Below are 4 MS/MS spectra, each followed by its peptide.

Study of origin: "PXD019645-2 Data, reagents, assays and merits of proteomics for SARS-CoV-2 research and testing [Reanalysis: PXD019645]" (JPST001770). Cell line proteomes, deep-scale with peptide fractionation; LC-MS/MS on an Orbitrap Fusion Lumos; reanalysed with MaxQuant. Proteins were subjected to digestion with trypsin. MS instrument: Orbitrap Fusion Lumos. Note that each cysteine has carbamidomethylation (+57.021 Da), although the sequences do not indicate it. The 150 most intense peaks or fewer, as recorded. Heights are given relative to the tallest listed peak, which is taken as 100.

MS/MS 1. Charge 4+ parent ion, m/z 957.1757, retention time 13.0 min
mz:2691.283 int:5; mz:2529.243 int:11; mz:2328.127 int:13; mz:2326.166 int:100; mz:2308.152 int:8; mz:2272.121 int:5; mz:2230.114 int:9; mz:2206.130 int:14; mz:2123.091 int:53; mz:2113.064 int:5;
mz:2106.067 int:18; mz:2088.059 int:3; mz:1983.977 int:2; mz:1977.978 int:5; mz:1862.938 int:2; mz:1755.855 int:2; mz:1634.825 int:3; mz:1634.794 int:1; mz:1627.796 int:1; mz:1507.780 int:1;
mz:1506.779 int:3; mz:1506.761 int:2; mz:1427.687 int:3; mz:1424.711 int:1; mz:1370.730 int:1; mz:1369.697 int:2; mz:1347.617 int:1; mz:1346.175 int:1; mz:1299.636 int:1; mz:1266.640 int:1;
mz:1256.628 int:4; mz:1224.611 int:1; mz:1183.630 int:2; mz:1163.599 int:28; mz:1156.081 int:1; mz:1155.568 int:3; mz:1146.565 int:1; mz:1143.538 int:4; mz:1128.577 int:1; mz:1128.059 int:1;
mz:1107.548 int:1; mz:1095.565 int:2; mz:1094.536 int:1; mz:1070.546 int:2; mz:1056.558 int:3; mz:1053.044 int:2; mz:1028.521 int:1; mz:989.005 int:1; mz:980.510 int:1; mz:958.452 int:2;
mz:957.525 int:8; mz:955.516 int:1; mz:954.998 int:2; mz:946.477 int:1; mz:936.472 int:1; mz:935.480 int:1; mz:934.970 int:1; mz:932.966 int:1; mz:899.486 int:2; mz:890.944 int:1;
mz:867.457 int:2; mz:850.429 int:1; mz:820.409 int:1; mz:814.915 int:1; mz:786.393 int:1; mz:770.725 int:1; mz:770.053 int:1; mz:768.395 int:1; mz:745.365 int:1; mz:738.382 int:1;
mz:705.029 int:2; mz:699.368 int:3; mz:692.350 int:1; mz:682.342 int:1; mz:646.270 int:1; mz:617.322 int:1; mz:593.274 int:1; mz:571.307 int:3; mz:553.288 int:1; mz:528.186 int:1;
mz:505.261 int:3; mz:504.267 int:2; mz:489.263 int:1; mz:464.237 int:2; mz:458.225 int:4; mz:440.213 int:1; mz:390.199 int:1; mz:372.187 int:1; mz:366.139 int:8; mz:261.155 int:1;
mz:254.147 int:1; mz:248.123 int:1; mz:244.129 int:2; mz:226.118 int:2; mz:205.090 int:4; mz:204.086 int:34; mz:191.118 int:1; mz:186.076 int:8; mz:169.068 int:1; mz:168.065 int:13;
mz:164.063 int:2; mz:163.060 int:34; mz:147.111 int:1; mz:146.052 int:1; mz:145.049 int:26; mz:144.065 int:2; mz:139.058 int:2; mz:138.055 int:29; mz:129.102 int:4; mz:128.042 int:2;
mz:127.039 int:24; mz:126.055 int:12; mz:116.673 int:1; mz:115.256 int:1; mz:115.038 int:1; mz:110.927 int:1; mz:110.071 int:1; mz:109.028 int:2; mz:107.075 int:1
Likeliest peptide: VDKDLQSLEDILHQVEN[Glycan:HexNAc2Hex8]K 0.90
Mods: an N-glycan of composition HexNAc2Hex8 on N17; Elemental formula: C155H257N27O83; Precursor error: +0.5 ppm; Share of listed intensity explained: 57%; Precursor neutral mass: 3824.674 Da; Order taken from the database: V1-D2, K3-D4, V15-E16, N17-K18
Matched peaks: y2 at 261.155 | y7 at 867.457 | y9 at 1095.565 | y10 at 1224.611 | y12 at 1424.711 | y16²⁺ at 954.998 | b4 at 458.225 | b5 at 571.307 | b6 at 699.368 | b7 at 786.393 | b8 at 899.486 | b9 at 1028.521 | b10 at 1143.538 | b11 at 1256.628 | b12 at 1369.697 | b13 at 1506.779 | b14 at 1634.825 | b16 at 1862.938 | y1-H2O at 129.102 | y2-NH3 at 244.129 | y3-H2O at 372.187 | b4-H2O at 440.213 | b6-NH3 at 682.342 | HexNAc fragment at 138.055 | HexNAc fragment at 144.065 | HexNAc-2H2O at 168.065 | HexNAc-H2O at 186.076 | HexNAc at 204.086 | HexHexNAc at 366.139 | Y1²⁺ at 1163.599 | Y3²⁺ at 1346.175 | Y0 at 2123.091 | Y1 at 2326.166 | Y2 at 2529.243 | Y3 at 2691.283 | HexNAc fragment 13C at 139.058 | HexNAc-2H2O 13C at 169.068 | HexNAc 13C at 205.090 | b13 13C at 1507.780

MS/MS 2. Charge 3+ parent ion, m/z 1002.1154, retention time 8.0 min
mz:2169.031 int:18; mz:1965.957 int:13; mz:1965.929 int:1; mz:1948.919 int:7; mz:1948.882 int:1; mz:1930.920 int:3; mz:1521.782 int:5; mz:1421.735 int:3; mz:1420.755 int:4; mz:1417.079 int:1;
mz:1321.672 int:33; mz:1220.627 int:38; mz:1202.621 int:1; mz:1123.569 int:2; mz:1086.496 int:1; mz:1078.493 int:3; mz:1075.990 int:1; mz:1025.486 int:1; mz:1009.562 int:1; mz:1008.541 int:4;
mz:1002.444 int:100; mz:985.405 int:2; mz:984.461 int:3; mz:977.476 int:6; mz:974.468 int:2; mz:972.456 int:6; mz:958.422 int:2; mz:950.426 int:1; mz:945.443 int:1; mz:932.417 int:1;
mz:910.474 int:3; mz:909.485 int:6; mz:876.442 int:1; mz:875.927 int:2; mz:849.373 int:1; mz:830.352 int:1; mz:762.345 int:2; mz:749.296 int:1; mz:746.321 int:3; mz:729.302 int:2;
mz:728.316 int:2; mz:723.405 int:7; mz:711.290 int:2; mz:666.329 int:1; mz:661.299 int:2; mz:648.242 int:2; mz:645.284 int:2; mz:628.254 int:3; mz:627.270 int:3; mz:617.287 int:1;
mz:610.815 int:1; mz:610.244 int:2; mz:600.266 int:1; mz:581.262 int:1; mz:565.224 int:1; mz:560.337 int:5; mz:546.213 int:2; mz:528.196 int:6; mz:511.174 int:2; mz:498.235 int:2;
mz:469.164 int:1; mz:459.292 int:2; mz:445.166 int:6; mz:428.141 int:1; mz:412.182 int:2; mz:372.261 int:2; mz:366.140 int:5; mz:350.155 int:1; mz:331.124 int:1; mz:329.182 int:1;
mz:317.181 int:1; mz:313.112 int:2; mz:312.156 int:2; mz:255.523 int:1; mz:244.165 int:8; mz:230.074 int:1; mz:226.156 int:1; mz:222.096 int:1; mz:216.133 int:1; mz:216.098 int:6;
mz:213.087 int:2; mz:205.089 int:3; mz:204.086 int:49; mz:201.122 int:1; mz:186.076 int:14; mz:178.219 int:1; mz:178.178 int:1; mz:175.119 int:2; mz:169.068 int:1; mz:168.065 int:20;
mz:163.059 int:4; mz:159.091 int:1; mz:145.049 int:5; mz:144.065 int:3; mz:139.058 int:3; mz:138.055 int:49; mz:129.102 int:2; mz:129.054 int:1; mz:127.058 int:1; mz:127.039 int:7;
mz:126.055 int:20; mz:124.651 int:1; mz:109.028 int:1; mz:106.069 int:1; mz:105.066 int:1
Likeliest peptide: SQNDTVTPDVWYTSKPK plus an N-glycan near 1038 Da; its composition is open 0.90
Precursor neutral mass: 3003.324 Da
Matched peaks: y2 at 244.165 | y3 at 372.261 | y4 at 459.292 | y5 at 560.337 | y6 at 723.405 | y7 at 909.485 | y8 at 1008.541 | y9 at 1123.569 | y10 at 1220.627 | y10²⁺ at 610.815 | y11 at 1321.672 | y12 at 1420.755 | y13 at 1521.782 | y15²⁺ at 875.927 | b2 at 216.098 | b4 at 445.166 | b5 at 546.213 | b6 at 645.284 | b7 at 746.321 | b9 at 958.422 | y1-H2O at 129.102 | y2-H2O at 226.156 | y10-H2O at 1202.621 | b3-NH3 at 313.112 | b4-NH3 at 428.141 | b6-H2O at 627.270 | b6-NH3 at 628.254 | b7-H2O at 728.316 | b7-NH3 at 729.302 | a6 at 617.287 | HexNAc fragment at 138.055 | HexNAc fragment at 144.065 | HexNAc-2H2O at 168.065 | HexNAc-H2O at 186.076 | HexNAc at 204.086 | HexHexNAc at 366.140 | Hex2HexNAc at 528.196 | Y0 at 1965.957 | Y1 at 2169.031 | int TV at 201.122 | int PD at 213.087 | int SK at 216.133 | int ND at 230.074 | int PDV at 312.156 | int TSK at 317.181 | int NDT at 331.124 | int PDVW at 498.235 | int PDVWY at 661.299 | int PDVWYT at 762.345 | immonium W at 159.091 | HexNAc fragment 13C at 139.058 | HexNAc-2H2O 13C at 169.068 | HexNAc 13C at 205.089

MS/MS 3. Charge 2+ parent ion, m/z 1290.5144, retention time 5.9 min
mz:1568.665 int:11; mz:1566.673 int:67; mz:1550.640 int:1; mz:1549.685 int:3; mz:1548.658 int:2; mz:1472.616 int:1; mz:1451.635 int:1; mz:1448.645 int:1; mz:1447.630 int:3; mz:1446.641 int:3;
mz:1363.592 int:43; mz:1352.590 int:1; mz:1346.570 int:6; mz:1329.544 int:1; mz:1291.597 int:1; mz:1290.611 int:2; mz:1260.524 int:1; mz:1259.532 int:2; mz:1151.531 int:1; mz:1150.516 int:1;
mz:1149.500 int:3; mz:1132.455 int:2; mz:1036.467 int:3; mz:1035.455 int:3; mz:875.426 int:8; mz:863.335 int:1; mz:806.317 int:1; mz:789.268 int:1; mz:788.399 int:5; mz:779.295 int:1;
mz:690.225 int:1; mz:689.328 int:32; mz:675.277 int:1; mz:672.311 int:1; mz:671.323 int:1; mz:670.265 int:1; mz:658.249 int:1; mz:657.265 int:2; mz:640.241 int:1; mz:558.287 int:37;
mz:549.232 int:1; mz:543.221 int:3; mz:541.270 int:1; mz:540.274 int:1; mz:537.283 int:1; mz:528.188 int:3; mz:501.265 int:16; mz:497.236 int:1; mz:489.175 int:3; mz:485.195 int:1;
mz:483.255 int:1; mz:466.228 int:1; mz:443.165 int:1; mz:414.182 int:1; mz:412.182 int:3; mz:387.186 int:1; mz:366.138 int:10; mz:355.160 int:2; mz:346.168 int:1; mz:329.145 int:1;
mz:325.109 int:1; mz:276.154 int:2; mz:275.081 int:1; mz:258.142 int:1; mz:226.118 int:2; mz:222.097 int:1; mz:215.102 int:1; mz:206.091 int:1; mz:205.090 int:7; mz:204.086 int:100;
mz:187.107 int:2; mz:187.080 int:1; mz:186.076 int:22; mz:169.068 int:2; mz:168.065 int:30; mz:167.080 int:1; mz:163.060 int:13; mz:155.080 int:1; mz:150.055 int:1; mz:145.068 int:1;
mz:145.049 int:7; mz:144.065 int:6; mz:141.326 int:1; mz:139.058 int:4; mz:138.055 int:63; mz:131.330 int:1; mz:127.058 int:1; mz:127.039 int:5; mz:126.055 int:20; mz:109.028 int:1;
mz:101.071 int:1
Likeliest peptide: DVN[Glycan:HexNAc2Hex5]CSVMGPQEK 0.90
Mods: an N-glycan of composition HexNAc2Hex5 on N3; Elemental formula: C100H166N18O56S2; Precursor error: +0.2 ppm; Share of listed intensity explained: 81%; Precursor neutral mass: 2579.014 Da; Order taken from the database: D1-V2, P9-Q10, E11-K12
Matched peaks: y2 at 276.154 | y4 at 501.265 | y5 at 558.287 | y6 at 689.328 | y7 at 788.399 | y8 at 875.426 | y9 at 1035.455 | y10 at 1149.500 | b3 at 329.145 | b4 at 489.175 | b6 at 675.277 | b8 at 863.335 | y2-H2O at 258.142 | y4-H2O at 483.255 | y5-H2O at 540.274 | b6-H2O at 657.265 | b6-NH3 at 658.249 | a2 at 187.107 | HexNAc fragment at 138.055 | HexNAc fragment at 144.065 | HexNAc-2H2O at 168.065 | HexNAc-H2O at 186.076 | HexNAc at 204.086 | HexHexNAc at 366.138 | Hex2HexNAc at 528.188 | Y0 at 1363.592 | Y1 at 1566.673 | int GP at 155.080 | int PQ at 226.118 | int NC at 275.081 | int PQE at 355.160 | int GPQE at 412.182 | int MGPQ at 414.182 | immonium Q at 101.071 | HexNAc fragment 13C at 139.058 | HexNAc fragment 13C at 145.068 | HexNAc-2H2O 13C at 169.068 | HexNAc-H2O 13C at 187.080 | HexNAc 13C at 205.090 | HexNAc 13C2 at 206.091 | y9 13C at 1036.467

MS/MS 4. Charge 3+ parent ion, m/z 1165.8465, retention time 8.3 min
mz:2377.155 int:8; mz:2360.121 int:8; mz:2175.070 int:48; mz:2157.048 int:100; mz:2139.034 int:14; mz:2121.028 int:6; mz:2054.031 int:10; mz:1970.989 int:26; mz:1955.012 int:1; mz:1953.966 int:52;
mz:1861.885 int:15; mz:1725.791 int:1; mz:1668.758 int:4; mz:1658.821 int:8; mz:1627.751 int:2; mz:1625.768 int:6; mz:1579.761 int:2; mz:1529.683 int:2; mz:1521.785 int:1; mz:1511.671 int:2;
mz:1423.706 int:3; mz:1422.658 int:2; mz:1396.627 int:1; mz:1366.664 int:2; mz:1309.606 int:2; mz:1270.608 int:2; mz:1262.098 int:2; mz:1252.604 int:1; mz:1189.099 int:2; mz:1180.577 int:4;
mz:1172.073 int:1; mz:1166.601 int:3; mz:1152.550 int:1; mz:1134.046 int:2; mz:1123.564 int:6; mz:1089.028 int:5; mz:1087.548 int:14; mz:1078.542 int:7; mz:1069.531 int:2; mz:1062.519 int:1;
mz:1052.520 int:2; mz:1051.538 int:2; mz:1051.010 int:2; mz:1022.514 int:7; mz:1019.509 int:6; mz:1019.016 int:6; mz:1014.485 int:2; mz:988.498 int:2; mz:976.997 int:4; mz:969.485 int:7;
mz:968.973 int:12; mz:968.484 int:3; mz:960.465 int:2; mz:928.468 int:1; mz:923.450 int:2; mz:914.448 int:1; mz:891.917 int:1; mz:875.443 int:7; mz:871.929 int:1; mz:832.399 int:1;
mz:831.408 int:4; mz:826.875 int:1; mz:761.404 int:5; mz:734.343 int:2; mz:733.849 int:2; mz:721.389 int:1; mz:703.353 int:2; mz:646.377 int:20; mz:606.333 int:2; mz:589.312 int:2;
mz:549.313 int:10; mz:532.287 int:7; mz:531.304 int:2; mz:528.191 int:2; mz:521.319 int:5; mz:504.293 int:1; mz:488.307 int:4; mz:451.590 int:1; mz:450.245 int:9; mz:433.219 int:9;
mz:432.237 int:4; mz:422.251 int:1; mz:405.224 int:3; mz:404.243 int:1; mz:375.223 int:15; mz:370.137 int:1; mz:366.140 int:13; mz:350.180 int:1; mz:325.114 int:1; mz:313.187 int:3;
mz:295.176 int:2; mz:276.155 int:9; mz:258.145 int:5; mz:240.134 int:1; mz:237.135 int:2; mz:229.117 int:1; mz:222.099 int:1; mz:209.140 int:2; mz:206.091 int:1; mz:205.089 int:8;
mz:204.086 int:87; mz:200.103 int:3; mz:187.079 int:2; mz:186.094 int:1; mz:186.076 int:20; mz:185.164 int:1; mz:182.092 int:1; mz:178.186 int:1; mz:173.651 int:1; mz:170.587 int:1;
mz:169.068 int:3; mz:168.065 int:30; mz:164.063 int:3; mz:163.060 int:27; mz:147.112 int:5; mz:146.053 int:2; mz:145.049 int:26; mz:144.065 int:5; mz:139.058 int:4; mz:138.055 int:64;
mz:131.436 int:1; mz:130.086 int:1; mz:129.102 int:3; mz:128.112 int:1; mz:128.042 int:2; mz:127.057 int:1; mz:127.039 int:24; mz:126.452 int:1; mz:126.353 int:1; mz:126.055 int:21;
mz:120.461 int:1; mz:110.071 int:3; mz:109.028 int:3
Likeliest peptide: QAIHVGNQTFNDGTIVEK with an N-glycan of about 1525 Da, composition not settled 0.90
Precursor neutral mass: 3494.518 Da
Matched peaks: y1 at 147.112 | y2 at 276.155 | y3 at 375.223 | y4 at 488.307 | y6 at 646.377 | y7 at 761.404 | y8 at 875.443 | y9 at 1022.514 | y10 at 1123.564 | y15 at 1658.821 | b2 at 200.103 | b3 at 313.187 | b4 at 450.245 | b5 at 549.313 | b6 at 606.333 | y1-H2O at 129.102 | y2-H2O at 258.145 | b2-H2O at 182.092 | b4-H2O at 432.237 | b4-NH3 at 433.219 | b5-H2O at 531.304 | b5-NH3 at 532.287 | b6-NH3 at 589.312 | b7-NH3 at 703.353 | b8-NH3 at 831.408 | b10-H2O at 1078.542 | b15-NH3 at 1579.761 | a4 at 422.251 | a5 at 521.319 | HexNAc fragment at 138.055 | HexNAc fragment at 144.065 | HexNAc-2H2O at 168.065 | HexNAc-H2O at 186.076 | HexNAc at 204.086 | HexHexNAc at 366.140 | Hex2HexNAc at 528.191 | Y1²⁺ at 1087.548 | Y2+Fuc²⁺ at 1262.098 | Y0 at 1970.989 | Y2 at 2377.155 | int HV-CO at 209.140 | int VE at 229.117 | int HV at 237.135 | immonium H at 110.071 | HexNAc fragment 13C at 139.058 | HexNAc-2H2O 13C at 169.068 | HexNAc-H2O 13C at 187.079 | HexNAc 13C at 205.089 | HexNAc 13C2 at 206.091